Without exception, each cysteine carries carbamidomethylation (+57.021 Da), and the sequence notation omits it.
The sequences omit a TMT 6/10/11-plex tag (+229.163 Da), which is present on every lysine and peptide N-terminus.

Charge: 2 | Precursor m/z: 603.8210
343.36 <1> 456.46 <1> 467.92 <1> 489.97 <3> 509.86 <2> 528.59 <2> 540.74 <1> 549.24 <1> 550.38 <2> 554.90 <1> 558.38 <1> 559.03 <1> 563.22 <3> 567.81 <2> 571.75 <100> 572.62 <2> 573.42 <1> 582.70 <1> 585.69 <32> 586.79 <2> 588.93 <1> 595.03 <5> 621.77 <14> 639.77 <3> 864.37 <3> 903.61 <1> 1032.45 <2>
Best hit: LIENGM(+15.99)ER
Certainty: very high, 98%
Mods: oxidation on M6 | Chemical formula: C47[13C]4H88N13[15N]O17S | Mass error: -0.2 ppm | Protein match: General negative regulator of transcription subunit 5 (NOT5, Q12514) | Organism: Saccharomyces cerevisiae
Ion assignments:
b3: 585.69
b3 iso1: 586.79
precursor-H2O++: 595.03
y7: 864.37

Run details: The analysed material came from Saccharomyces cerevisiae. Sample details: run type: fraction series; method: TMT 2-plex, multinotch SPS-MS3, Orbitrap Fusion; fraction: super-fraction 7. MS2 resolution: low (0.5 m/z tolerance).